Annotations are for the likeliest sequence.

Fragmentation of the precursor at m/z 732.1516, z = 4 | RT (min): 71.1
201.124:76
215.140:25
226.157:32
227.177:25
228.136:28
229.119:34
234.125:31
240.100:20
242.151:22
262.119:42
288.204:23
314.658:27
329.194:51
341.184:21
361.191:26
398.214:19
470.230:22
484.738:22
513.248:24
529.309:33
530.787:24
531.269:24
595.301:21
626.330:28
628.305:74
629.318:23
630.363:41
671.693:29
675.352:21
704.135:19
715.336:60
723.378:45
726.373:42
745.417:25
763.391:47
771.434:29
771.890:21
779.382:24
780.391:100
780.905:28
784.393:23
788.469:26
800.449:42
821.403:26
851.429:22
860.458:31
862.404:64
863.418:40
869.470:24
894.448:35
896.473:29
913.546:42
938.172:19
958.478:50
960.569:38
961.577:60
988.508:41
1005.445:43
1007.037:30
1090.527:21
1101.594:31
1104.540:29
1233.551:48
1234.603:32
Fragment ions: 780.391 [y13^2+], 201.124 [b2], 958.478 [y16^2+], 763.391 [y6], 913.546 [b9], 800.449 [b8], 988.508 [y8-17], 894.448 [y15^2+], 529.309 [b5], 1007.037 [y17^2+], 671.693 [y17^3+], 626.330 [y5], 513.248 [y4], 771.890 [y13-17^2+], 341.184 [internal PKD], 938.172 [y25^3+], 398.214 [y3]
Rank 1: ISEAKLTGIPKDLPETLNELHLDHNK (90%)
Formula: C129H213N35O42; Calculated monoisotopic mass: 2924.5607 Da; Precursor mass error: +5.7 ppm; Source protein: Biglycan (BGN, P21810); Protein positions: 215-240; Measured neutral mass: 2924.577 Da

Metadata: Organism(s): Homo sapiens. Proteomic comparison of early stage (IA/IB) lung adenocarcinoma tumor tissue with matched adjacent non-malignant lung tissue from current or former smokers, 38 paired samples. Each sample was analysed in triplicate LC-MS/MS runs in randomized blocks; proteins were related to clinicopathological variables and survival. The sample: material: lung tissue; clinical group: lung adenocarcinoma tumor; method: nanoLC-MS/MS, Q Exactive Plus, data-dependent, label-free. The protease here was trypsin. Fragmentation technique: HCD.